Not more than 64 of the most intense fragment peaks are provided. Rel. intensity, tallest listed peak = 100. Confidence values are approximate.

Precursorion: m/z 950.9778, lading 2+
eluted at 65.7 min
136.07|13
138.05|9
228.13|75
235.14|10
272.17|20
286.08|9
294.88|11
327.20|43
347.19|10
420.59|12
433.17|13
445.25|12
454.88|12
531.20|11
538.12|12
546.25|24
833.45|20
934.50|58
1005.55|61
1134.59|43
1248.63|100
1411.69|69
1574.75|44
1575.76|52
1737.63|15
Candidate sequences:
1. INVYYNEATGGK[+57.0215]YVPR | medium, 70%
Neutral mass: 1899.941 Da
Marked peaks:
136.07: Y immonium
228.13: b2
272.17: y2
327.20: b3
833.45: y7
934.50: y8
1005.55: y9
1134.59: y10
1248.63: y11
1411.69: y12
1574.75: y13
1575.76: y13 M+1

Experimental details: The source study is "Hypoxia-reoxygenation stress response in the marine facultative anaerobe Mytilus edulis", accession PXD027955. The sample is from Mytilus edulis. Sample details: material: digestive gland mitochondria; extract: phosphoprotein enrichment; treatment: normoxic control. The proteins were cleaved with trypsin. The experiment used Q Exactive as its mass spectrometer.